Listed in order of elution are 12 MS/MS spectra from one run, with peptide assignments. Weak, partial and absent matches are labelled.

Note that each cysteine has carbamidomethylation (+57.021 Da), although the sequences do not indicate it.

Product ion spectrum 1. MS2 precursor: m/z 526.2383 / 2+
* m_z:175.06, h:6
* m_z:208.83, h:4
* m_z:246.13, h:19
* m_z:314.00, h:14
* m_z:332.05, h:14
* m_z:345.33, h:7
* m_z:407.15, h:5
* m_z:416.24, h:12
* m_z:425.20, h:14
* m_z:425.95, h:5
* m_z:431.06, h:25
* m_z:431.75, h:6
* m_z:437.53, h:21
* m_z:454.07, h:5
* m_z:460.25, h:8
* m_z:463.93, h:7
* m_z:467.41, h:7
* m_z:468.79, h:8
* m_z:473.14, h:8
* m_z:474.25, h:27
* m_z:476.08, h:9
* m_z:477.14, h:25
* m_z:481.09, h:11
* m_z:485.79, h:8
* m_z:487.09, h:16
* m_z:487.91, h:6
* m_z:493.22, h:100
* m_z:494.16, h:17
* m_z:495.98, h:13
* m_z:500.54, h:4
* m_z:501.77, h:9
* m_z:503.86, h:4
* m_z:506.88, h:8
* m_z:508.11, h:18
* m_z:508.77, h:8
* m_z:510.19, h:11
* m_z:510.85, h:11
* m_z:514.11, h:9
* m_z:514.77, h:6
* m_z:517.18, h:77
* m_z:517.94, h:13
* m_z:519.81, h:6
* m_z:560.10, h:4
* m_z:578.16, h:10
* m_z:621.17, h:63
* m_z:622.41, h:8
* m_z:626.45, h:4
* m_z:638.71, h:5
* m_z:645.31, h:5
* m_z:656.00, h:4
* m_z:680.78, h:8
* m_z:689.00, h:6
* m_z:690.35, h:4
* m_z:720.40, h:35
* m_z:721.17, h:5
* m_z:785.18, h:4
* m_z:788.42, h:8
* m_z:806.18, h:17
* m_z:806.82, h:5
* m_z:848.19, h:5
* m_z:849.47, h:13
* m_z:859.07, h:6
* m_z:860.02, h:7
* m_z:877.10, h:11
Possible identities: {"DSEVM[Oxidation]EVAR": "firm, 99%"}
Chemical formula: C41H70N12O18S; Monoisotopic mass: 1050.4652 Da; Taxon: Mus musculus
Peak identities: y_2 (246.13) | y_3 (345.33) | y_4 (474.25) | y_5 (621.17) | y_6 (720.40) | y_7 (849.47) | y_7^2+ (425.20) | y_8^2+ (468.79) | b_3 (332.05) | b_4 (431.06) | b_5 (578.16) | b_7 (806.18) | b_3-18 (314.00) | b_5-18 (560.10) | precursor-18^2+ (517.18)

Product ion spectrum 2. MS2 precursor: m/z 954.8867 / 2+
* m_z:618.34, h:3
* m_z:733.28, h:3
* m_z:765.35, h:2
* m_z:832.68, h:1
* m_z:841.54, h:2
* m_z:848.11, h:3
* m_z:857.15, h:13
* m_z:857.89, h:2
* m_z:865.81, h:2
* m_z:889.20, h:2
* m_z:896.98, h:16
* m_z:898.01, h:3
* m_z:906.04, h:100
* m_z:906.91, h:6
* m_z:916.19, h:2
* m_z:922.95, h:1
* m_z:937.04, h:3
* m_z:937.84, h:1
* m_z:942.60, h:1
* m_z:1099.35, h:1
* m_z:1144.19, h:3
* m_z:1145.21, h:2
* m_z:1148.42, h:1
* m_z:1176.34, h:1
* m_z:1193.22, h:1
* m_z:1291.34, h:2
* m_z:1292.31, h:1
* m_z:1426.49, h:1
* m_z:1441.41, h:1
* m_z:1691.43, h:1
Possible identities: {"KAAVLS[Phospho]DS[Phospho]EDDAGNASAK": "firm, 99%"}
Chemical formula: C70H119N21O37P2; Monoisotopic mass: 1907.7551 Da; Taxon: Mus musculus
Peak identities: y_7 (618.34) | y_8 (733.28) | y_9 (848.11) | y_11 (1144.19) | b_10 (1176.34) | b_11 (1291.34) | y_14-98 (1441.41) | precursor-98^2+ (906.04) | y_11 iso1 (1145.21) | b_11 iso1 (1292.31)

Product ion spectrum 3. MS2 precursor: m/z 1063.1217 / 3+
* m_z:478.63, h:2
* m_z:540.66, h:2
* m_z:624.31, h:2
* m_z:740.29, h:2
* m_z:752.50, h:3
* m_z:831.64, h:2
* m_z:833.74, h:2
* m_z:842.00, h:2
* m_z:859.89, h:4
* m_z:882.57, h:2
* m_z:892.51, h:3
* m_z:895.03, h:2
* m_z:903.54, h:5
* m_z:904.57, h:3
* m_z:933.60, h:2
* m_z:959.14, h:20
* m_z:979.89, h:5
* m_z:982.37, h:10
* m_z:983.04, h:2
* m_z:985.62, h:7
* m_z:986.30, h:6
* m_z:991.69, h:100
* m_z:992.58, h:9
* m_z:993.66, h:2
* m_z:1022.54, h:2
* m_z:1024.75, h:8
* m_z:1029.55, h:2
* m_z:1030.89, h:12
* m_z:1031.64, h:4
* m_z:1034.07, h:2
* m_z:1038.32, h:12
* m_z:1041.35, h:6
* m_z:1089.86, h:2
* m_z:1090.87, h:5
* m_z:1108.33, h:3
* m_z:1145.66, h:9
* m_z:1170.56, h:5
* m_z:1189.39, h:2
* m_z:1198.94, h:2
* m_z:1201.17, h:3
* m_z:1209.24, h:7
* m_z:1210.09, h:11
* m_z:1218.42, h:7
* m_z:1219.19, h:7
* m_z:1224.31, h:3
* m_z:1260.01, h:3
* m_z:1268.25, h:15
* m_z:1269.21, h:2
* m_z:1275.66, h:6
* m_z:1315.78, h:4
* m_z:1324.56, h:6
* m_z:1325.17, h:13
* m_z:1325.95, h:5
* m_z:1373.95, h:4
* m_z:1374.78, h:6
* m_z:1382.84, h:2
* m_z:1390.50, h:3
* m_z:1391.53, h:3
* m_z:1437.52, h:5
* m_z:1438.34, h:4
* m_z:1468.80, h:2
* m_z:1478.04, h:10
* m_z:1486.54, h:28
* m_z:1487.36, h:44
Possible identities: {"SQPQVLVEQSQSASGRDS[Phospho]DTDVEEESSGR": "fair, 80%", "SQPQVLVEQSQSASGRDSDT[Phospho]DVEEESSGR": "speculative, 10%"}
Same sequence; the site is what is uncertain.
Taxon: Mus musculus
Peak identities for the first candidate: y_8 (892.51) | y_10 (1108.33) | y_12 (1390.50) | y_15^2+ (859.89) | y_16^2+ (903.54) | y_18^2+ (982.37) | y_20^2+ (1089.86) | y_22^2+ (1218.42) | y_23^2+ (1268.25) | y_24^2+ (1324.56) | y_27^2+ (1486.54) | b_7 (752.50) | b_16^2+ (842.00) | y_24-98^2+ (1275.66) | y_26^3+ or y_27-98^3+ (959.14) | b_19-98^2+ or y_27^3+ (991.69) | precursor-98^3+ (1030.89)

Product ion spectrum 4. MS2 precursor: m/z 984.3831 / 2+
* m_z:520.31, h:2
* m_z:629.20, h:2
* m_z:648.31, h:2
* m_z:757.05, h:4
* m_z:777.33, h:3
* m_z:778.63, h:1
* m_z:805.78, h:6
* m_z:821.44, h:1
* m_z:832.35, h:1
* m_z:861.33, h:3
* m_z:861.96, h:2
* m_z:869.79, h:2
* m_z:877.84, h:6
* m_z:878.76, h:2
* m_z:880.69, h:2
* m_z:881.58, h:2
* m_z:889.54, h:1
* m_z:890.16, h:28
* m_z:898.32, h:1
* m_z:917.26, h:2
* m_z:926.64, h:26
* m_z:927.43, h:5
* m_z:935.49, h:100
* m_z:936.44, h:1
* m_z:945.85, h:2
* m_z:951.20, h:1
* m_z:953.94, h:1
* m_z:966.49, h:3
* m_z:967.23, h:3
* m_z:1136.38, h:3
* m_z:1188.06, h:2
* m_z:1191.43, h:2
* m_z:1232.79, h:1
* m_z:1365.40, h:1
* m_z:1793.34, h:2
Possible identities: {"DLEFCS[Phospho]TEEEKETDR": "good, 95%"}
Chemical formula: C76H119N20O37PS; Monoisotopic mass: 1966.7503 Da; Taxon: Mus musculus
Peak identities: y_5 (648.31) | y_6 (777.33) | y_9 (1136.38) | y_12^2+ (805.78) | y_14^2+ (926.64) | b_9 (1191.43) | y_11-98 (1365.40) | y_12-98^2+ (757.05) | y_13-18^2+ (861.33) | y_14-98^2+ (877.84) | precursor-98^2+ (935.49)

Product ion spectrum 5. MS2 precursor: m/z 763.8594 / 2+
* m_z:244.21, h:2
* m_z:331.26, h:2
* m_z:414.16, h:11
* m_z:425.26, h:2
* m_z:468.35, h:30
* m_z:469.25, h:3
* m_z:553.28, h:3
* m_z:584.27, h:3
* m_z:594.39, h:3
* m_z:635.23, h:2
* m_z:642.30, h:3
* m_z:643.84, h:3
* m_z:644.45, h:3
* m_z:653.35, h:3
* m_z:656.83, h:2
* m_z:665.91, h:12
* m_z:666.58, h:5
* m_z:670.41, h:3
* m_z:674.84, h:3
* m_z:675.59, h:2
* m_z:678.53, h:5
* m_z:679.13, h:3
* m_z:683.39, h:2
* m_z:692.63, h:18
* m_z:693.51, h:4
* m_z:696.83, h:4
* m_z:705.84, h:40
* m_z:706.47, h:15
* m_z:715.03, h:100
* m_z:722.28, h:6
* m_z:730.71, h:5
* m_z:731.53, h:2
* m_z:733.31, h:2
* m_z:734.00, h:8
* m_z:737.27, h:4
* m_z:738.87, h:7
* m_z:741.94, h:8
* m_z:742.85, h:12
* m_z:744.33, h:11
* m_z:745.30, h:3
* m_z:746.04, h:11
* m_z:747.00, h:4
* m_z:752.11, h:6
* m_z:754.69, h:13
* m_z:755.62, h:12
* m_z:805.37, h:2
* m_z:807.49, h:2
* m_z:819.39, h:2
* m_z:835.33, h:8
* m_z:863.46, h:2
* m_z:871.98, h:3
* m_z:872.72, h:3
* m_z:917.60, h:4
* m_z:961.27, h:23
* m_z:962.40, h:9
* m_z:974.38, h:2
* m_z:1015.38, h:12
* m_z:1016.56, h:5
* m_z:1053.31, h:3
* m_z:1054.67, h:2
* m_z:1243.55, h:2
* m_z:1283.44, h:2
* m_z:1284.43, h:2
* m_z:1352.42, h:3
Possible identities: {"RSTS[Phospho]PIIGS[Phospho]PPVR": "fair, 80%", "RST[Phospho]SPIIGS[Phospho]PPVR": "speculative, 10%", "RS[Phospho]TSPIIGS[Phospho]PPVR": "speculative, 5%"}
Same sequence; the site is what is uncertain.
Taxon: Mus musculus
Peak identities for the first candidate: y_4 (468.35) | y_5 (635.23) | y_7 (805.37) | y_9 (1015.38) | y_11 (1283.44) | y_11^2+ (642.30) | b_2 (244.21) | b_6 (722.28) | b_7 (835.33) | y_6-98 (594.39) | y_9-98 (917.60) | b_4-98 (414.16) | b_7-98 (737.27) | b_9-98 (961.27) | precursor-98^2+ (715.03) | precursor-18^2+ (754.69) | y_4 iso1 (469.25) | b_9-98 iso1 (962.40) | y_9 iso1 (1016.56) | y_11 iso1 (1284.43)

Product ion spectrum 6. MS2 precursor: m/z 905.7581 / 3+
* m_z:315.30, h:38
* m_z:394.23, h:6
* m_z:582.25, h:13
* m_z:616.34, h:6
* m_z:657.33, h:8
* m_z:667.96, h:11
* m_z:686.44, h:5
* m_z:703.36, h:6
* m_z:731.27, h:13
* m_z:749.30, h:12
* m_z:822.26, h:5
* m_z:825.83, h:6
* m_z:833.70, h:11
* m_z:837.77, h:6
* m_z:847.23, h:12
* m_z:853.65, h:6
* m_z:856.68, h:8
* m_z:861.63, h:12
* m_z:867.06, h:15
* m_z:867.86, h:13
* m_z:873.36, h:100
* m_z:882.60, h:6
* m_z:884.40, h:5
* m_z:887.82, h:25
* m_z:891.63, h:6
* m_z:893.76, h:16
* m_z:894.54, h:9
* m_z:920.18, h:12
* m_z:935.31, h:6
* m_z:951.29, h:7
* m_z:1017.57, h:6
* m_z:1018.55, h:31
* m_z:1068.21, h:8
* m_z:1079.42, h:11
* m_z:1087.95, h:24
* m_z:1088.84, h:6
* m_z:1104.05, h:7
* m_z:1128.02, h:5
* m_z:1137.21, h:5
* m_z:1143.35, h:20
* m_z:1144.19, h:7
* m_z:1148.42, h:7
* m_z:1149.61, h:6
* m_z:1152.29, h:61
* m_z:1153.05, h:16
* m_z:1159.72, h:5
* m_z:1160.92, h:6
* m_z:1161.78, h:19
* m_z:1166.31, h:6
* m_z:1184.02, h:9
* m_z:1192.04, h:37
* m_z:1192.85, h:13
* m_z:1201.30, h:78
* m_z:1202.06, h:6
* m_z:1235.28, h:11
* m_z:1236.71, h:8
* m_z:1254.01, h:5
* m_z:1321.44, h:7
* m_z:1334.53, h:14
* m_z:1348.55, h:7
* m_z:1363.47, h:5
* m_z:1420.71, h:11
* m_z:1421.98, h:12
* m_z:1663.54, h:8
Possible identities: {"KPPAPPS[Phospho]PVQSQSPSTNWS[Phospho]PAVPAK": "good, 95%"}
Chemical formula: C115H181N31O41P2; Monoisotopic mass: 2714.2506 Da; Taxon: Mus musculus
Peak identities: y_3 (315.30) | y_6 (582.25) | y_7 (749.30) | y_8 (935.31) | y_12 (1334.53) | y_12^2+ (667.96) | y_21^2+ (1161.78) | b_4 (394.23) | b_10 (1079.42) | b_22^2+ (1201.30) | y_20-18^2+ (1104.05) | b_7-98 (657.33) | b_19-98^2+ (1018.55) | b_22-98^2+ (1152.29) | b_22-18^2+ (1192.04) | b_16^2+ or y_16-98^2+ (833.70) | precursor-98^3+ (873.36)

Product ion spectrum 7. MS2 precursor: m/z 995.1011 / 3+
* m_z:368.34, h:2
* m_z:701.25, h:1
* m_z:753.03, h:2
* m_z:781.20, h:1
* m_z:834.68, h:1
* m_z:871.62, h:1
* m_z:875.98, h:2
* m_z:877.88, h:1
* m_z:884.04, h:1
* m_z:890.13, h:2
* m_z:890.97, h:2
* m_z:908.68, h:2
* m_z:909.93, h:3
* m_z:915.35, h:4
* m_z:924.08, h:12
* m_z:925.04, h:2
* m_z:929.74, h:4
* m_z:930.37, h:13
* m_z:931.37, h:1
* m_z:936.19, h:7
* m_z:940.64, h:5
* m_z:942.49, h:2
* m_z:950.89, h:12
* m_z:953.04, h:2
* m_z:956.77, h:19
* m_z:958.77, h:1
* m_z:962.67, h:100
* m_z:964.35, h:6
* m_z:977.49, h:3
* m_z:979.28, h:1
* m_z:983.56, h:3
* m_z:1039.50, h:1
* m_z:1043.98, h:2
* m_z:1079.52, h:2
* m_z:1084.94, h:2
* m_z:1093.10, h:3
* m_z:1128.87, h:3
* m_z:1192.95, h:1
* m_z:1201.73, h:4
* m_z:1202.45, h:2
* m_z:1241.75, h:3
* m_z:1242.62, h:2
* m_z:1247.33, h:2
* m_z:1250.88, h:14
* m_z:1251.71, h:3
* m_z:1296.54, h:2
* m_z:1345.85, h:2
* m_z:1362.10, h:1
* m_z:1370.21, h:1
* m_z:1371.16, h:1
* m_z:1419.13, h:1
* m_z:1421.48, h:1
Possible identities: {"TGTGS[Phospho]PFAGNS[Phospho]PAREGEQDAGSLKDVFK": "fair, 70%", "TGT[Phospho]GSPFAGNS[Phospho]PAREGEQDAGSLKDVFK": "speculative, 10%", "T[Phospho]GTGSPFAGNS[Phospho]PAREGEQDAGSLKDVFK": "speculative, 5%"}
Same sequence; the site is what is uncertain.
Taxon: Mus musculus
Peak identities for the first candidate: y_9 (964.35) | y_17^2+ (924.08) | y_20^2+ (1093.10) | y_21^2+ (1128.87) | y_22^2+ (1202.45) | y_23^2+ (1250.88) | b_26^2+ (1345.85) | y_23-98^2+ (1201.73) | y_23-18^2+ (1241.75) | y_26-98^3+ (909.93) | b_25-98^2+ (1247.33) | b_26-98^2+ (1296.54) | precursor-98^3+ (962.67)

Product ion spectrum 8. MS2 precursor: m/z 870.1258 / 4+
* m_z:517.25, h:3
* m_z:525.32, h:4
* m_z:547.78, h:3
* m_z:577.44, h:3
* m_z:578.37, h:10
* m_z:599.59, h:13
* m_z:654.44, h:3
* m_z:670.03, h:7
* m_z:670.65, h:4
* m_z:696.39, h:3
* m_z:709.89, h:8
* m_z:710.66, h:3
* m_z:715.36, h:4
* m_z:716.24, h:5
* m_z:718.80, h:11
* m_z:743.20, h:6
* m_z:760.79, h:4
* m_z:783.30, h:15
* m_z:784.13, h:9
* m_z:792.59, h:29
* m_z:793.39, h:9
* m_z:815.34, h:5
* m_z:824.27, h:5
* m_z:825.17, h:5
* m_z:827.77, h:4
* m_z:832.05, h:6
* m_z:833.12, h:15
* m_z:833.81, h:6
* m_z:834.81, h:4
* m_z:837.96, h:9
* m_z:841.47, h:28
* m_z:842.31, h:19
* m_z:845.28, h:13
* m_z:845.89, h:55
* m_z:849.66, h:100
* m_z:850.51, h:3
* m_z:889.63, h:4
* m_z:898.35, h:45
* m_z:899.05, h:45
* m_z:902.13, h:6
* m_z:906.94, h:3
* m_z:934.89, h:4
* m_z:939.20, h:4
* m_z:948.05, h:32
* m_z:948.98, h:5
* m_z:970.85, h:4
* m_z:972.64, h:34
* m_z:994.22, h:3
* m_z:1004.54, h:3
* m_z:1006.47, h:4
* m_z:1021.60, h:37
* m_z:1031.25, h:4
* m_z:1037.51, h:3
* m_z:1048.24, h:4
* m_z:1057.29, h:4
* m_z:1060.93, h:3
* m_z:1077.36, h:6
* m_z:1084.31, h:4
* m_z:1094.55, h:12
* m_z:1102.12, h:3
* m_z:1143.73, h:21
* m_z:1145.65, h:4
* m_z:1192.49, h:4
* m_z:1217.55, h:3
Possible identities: {"VKAS[Phospho]PITNDGEDEFVPSDGLDKDEY[Phospho]AFSSGK": "tentative, 40%", "VKAS[Phospho]PITNDGEDEFVPSDGLDKDEYAFS[Phospho]SGK": "speculative, 15%", "VKAS[Phospho]PITNDGEDEFVPSDGLDKDEYAFSS[Phospho]GK": "speculative, 15%", "VKAS[Phospho]PITNDGEDEFVPS[Phospho]DGLDKDEYAFSSGK": "speculative, 10%"}
Same sequence; the site is what is uncertain.
Taxon: Mus musculus
Peak identities for the first candidate: y_5 (525.32) | y_15^2+ (849.66) | y_16^2+ (898.35) | y_16^3+ (599.59) | y_17^2+ (948.05) | y_18^2+ (1021.60) | y_20^2+ (1143.73) | y_26^3+ (972.64) | b_9 (1006.47) | b_11 (1192.49) | b_14^2+ (792.59) | b_11-98 (1094.55) | b_11-98^2+ (547.78) | b_13-98^2+ (670.03) | b_15-18^2+ (833.12) | b_19-98^2+ (970.85) | b_6-98 or y_6-18 (578.37) | precursor-98^4+ (845.89)

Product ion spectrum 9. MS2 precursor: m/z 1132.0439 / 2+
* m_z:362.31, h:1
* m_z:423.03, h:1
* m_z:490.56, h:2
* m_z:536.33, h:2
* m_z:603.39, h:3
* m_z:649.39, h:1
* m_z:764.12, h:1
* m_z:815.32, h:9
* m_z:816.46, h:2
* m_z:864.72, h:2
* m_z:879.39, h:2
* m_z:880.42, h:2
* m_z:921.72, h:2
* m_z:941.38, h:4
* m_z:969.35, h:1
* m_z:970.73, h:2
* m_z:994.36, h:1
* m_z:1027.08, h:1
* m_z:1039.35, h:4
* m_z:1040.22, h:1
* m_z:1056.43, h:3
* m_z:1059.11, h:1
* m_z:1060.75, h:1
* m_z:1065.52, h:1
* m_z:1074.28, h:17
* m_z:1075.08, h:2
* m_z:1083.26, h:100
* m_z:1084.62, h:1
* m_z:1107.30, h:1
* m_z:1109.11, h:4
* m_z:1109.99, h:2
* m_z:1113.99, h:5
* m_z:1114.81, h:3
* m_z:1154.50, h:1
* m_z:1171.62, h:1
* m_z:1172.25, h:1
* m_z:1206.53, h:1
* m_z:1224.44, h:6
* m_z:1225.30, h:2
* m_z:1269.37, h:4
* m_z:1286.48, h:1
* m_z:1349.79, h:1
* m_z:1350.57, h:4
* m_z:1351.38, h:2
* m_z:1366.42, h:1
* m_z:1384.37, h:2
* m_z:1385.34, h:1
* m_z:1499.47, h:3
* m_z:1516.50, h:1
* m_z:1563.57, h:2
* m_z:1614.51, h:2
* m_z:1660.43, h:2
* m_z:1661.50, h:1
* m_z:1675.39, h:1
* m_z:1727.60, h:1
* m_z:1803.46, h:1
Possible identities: {"LPLIVIDDDDDGS[Phospho]PDLKNTK": "firm, 99%"}
Chemical formula: C94H156N23O39P; Monoisotopic mass: 2262.0668 Da; Taxon: Mus musculus
Peak identities: y_5 (603.39) | y_7 (815.32) | y_9 (1039.35) | y_11 (1269.37) | y_13 (1499.47) | b_5 (536.33) | b_11 (1224.44) | b_15 (1660.43) | y_9-98 (941.38) | y_10-98 (1056.43) | y_12-98 (1286.48) | y_14-98 (1516.50) | b_13-98 (1350.57) | precursor-98^2+ (1083.26) | y_7 iso1 (816.46) | y_9 iso1 (1040.22) | b_11 iso1 (1225.30) | b_13-98 iso1 (1351.38) | b_15 iso1 (1661.50)

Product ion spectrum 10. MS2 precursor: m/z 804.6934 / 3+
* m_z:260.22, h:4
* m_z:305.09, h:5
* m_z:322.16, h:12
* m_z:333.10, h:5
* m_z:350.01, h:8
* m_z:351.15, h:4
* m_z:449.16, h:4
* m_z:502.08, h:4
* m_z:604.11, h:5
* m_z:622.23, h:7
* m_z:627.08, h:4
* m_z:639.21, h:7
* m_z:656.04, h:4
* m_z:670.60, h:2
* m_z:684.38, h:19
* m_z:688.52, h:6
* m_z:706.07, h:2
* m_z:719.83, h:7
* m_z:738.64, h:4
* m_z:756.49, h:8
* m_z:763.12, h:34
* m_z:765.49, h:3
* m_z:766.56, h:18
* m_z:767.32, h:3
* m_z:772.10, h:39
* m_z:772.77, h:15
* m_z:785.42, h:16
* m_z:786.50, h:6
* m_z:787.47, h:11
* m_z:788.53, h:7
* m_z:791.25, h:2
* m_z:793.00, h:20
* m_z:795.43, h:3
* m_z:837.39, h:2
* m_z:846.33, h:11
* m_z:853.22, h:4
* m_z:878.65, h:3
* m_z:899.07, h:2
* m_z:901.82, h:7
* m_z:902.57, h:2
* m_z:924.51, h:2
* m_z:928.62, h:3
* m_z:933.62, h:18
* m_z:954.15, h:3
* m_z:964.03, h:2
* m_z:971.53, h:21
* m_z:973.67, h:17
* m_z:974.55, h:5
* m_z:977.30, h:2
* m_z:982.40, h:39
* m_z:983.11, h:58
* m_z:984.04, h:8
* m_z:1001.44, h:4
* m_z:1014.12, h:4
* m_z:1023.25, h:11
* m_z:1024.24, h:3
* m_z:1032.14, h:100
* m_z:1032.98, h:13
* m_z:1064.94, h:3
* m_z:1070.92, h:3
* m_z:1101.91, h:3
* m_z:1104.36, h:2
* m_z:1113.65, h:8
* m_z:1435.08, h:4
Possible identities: {"WYVGSQS[Phospho]PSSHDSEPWTILR": "fair, 80%", "WYVGSQSPS[Phospho]SHDSEPWTILR": "speculative, 5%", "WYVGSQSPSS[Phospho]HDSEPWTILR": "speculative, 5%"}
Same sequence; the site is what is uncertain.
Taxon: Mus musculus
Peak identities for the first candidate: y_6 (785.42) | y_8 (1001.44) | y_13^2+ (763.12) | y_14^2+ (846.33) | y_16^2+ (954.15) | y_17^2+ (982.40) | y_18^2+ (1032.14) | y_19^2+ (1113.65) | b_2 (350.01) | b_3 (449.16) | y_17-98^2+ (933.62) | y_17-18^2+ (973.67) | y_18-18^2+ (1023.25) | b_14-98^2+ (765.49) | b_18-98^2+ (1014.12) | a_2 (322.16) | precursor-98^3+ (772.10) | y_6 iso1 (786.50)

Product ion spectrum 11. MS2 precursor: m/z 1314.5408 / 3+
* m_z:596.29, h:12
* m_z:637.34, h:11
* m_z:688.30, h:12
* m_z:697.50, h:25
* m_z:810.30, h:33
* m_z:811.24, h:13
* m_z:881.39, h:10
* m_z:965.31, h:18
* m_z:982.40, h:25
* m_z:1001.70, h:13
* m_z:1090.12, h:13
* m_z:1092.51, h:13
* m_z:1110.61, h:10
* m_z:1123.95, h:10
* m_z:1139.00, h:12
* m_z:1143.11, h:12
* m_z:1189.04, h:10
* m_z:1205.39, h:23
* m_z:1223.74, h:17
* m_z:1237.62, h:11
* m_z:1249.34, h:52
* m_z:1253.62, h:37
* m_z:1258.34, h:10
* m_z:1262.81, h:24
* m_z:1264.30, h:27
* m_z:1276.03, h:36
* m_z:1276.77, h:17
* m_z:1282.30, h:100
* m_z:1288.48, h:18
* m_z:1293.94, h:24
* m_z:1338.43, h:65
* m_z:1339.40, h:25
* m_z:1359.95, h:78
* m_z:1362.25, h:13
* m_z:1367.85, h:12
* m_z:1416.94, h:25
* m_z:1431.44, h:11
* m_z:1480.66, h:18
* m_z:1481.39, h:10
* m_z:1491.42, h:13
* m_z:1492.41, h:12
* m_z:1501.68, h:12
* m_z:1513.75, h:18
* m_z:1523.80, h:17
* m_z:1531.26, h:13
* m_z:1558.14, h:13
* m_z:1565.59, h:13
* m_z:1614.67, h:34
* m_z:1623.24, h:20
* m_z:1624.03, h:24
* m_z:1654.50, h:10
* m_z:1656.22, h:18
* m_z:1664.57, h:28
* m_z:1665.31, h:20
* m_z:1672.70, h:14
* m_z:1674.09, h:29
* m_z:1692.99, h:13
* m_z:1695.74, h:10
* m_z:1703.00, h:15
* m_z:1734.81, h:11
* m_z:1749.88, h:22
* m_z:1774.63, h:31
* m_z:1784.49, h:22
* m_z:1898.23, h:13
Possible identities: {"KGELMENDQDAMEYS[Phospho]S[Phospho]EEEEVDLQTALTGYQTK": "good, 90%", "KGELMENDQDAMEY[Phospho]SS[Phospho]EEEEVDLQTALTGYQTK": "speculative, 5%", "KGELMENDQDAMEY[Phospho]S[Phospho]SEEEEVDLQTALTGYQTK": "speculative, 5%"}
Same sequence; the site is what is uncertain.
Chemical formula: C157H247N39O71P2S2; Monoisotopic mass: 3940.5833 Da; Taxon: Mus musculus
Peak identities for the first candidate: y_5 (596.29) | y_7 (810.30) | y_8 (881.39) | y_9 (982.40) | y_10 (1110.61) | y_11 (1223.74) | y_12 (1338.43) | y_15 (1695.74) | b_6 (688.30) | b_13 (1491.42) | b_14 (1654.50) | b_18^2+ (1123.95) | b_22^2+ (1359.95) | b_23^2+ (1416.94) | b_24^2+ (1480.66) | b_25^2+ (1531.26) | b_27^2+ (1623.24) | b_28^2+ (1674.09) | y_9-17 (965.31) | y_10-18 (1092.51) | b_21-98^2+ (1253.62) | b_24-98^2+ (1431.44) | b_28-18^2+ (1664.57) | b_30-98^2+ (1734.81) | b_30-18^2+ (1774.63) | b_32^2+ or y_32-18^2+ (1898.23) | precursor-98^3+ (1282.30) | y_7 iso1 (811.24) | y_12 iso1 (1339.40) | b_13 iso1 (1492.41)

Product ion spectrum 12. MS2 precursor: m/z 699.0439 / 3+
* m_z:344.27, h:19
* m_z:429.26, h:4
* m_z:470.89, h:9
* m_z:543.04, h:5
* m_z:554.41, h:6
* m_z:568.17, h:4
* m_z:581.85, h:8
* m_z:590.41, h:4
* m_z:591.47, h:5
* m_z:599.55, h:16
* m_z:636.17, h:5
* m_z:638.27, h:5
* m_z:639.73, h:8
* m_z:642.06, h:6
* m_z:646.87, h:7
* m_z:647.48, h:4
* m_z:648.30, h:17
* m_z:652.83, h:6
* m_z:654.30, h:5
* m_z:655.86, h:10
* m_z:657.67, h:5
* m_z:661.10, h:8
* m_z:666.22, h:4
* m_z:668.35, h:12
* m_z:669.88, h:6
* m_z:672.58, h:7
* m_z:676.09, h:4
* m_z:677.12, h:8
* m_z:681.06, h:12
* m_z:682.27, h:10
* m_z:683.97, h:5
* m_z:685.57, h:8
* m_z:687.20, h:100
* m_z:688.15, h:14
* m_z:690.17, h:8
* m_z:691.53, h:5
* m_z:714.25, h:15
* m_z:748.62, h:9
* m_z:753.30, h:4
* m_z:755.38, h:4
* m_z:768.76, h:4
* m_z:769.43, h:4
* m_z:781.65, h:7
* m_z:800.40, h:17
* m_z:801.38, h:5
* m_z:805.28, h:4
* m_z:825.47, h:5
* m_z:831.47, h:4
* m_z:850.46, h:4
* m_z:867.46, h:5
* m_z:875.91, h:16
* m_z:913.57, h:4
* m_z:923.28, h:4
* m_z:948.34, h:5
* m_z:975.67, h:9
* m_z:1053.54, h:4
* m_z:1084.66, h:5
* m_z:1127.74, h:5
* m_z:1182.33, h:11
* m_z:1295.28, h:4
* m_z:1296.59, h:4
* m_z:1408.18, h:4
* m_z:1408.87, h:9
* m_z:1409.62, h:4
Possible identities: {"RLS[Phospho]LLFLGSDIIPGSTPTK": "tentative, 50%", "RLSLLFLGS[Phospho]DIIPGSTPTK": "tentative, 40%"}
Same sequence; the site is what is uncertain.
Taxon: Mus musculus
Peak identities for the first candidate: y_6 (590.41) | y_7 (687.20) | y_7^2+ (344.27) | y_8 (800.40) | b_7 (923.28) | b_10 (1182.33) | b_11^2+ (648.30) | b_12 (1408.87) | b_13^2+ (753.30) | b_10-98 (1084.66) | b_10-98^2+ (543.04) | b_11-98^2+ (599.55) | b_12-98^2+ (655.86) | b_16^2+ or b_17-98^2+ (875.91) | y_7 iso1 (688.15) | y_8 iso1 (801.38)

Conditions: The sample material stems from Mus musculus. The sample: run type: fraction series; material: testis; extract: phosphopeptides, SCX-IMAC enrichment; fraction: 7. The protein sample was treated with trypsin for digestion. Setup: LTQ Orbitrap, CID. Fragment tolerance: 0.5 m/z.